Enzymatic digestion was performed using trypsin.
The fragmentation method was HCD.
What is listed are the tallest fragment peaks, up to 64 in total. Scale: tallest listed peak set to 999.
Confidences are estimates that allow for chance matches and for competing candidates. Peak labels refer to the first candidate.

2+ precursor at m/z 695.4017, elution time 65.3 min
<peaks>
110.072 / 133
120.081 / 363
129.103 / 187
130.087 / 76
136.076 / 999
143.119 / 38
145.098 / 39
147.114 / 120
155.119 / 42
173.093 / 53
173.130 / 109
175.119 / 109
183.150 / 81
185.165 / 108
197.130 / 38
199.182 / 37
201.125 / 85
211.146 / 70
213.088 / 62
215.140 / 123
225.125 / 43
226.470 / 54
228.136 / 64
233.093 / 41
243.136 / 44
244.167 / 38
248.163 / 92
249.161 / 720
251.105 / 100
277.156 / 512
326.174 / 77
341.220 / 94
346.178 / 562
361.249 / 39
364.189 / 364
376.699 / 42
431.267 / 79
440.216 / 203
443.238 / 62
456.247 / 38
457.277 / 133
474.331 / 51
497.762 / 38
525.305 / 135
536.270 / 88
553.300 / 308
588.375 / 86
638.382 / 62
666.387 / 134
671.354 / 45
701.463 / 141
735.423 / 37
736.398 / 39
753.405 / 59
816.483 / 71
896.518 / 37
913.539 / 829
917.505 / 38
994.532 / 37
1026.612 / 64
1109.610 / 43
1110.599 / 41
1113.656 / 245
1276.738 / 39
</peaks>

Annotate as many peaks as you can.
y1 +K 147.114
y2 +T 248.163
y3 +I 361.249
y4 +L 474.331
y5 +N 588.375
y6 +L 701.463
y7 +D 816.483
y8 +P 913.539
y8++ 457.277
y9 +L 1026.612
y10 +S 1113.656
y11 +Y 1276.738
b2 +IY 277.156
b3 +S 364.189
y1-H2O 129.103
y1-NH3 130.087
y8-NH3 896.518
b3-H2O 346.178
b6-H2O 671.354
a2 249.161
internal SL-CO 173.130
internal LP-CO 183.150
internal IT-H2O 197.130
internal SL 201.125
internal LP 211.146
internal PD 213.088
internal IT 215.140
internal LN 228.136
internal YS-H2O 233.093
internal YS 251.105
internal LPD 326.174
internal LNL 341.220
internal PDLN 440.216
internal DLNL 456.247
internal PDLNL 553.300
internal PDLNLI 666.387
imm. Y 136.076

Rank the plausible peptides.
IYSLPDLNLITK (99%)

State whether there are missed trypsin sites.
It has none.